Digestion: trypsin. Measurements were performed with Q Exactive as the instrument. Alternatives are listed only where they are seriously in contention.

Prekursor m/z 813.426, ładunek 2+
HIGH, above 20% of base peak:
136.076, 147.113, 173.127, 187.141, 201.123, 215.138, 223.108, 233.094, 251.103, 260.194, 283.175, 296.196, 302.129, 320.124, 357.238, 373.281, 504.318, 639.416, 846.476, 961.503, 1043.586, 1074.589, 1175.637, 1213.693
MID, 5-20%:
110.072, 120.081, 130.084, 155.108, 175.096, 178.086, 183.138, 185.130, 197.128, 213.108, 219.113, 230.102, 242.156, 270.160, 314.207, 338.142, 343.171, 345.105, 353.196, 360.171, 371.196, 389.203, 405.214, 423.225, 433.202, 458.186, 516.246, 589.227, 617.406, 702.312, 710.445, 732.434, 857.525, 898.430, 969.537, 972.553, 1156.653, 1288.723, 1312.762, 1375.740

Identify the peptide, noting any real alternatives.
YSSITLN[Deamidated]NDIMLIK
Match confidence: 0.95

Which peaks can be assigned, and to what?
y1-NH3 at 130.084; imm(Y) at 136.076; y1 at 147.113; SI-CO internal at 173.127; IT-H2O internal at 197.128; SI internal at 201.123; IT internal at 215.138; a2 at 223.108; b2-H2O at 233.094; b2 at 251.103; y2 at 260.194; b3-H2O at 320.124; N[Deamidated]ND internal at 345.105; y3 at 373.281; SSIT internal at 389.203; LN[Deamidated]ND internal at 458.186; y4 at 504.318; y5 at 617.406; y6 at 732.434; y7 at 846.476; y8 at 961.503; y9 at 1074.589; y10 at 1175.637; y11 at 1288.723; y12 at 1375.740

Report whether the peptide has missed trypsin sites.
Zero.

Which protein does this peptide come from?
Trypsin II-P29 (Q90629), residues 101 to 114 (not unique: other genes encoding it, 3).